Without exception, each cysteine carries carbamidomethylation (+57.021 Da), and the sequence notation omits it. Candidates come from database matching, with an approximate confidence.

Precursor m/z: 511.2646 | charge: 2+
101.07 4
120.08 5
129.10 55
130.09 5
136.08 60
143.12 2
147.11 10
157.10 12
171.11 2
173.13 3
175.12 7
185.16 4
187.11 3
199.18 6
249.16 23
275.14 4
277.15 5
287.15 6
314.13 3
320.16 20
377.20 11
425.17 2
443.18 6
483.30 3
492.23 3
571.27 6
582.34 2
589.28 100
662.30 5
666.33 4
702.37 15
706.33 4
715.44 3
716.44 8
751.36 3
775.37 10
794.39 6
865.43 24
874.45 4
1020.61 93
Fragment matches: {"147.11": "y(1) +K", "377.20": "y(3) +TE", "492.23": "y(4) +D", "589.28": "y(5) +P", "702.37": "y(6) +I", "865.43": "y(7) +Y", "157.10": "b(2) +GV", "320.16": "b(3) +Y", "130.09": "y(1)-NH3", "571.27": "y(5)-H2O", "129.10": "a(2)", "249.16": "YI-CO internal", "277.15": "YI internal", "314.13": "PDT internal", "443.18": "PDTE internal", "136.08": "Imm-Y"}
Possible identities:
  GVYIPDTEK: 0.99
Mass error: +1.8 ppm
Explained intensity: 65%
Bonds covered: 6 of 8
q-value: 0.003
Measured neutral mass: 1020.515 Da
Specificity: one end was not made by the enzyme
Residues whose order the peaks leave open: G1-V2, T7-E8

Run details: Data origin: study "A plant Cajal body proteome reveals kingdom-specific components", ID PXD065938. Sample source (organism): Nicotiana benthamiana. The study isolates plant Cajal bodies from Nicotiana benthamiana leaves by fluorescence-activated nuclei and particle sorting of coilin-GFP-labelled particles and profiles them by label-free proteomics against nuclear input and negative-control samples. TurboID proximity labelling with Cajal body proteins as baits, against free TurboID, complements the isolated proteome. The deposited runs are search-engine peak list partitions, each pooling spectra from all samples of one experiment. Digestion: trypsin. Fragments with a clear isotope pattern were recalculated as singly charged ions.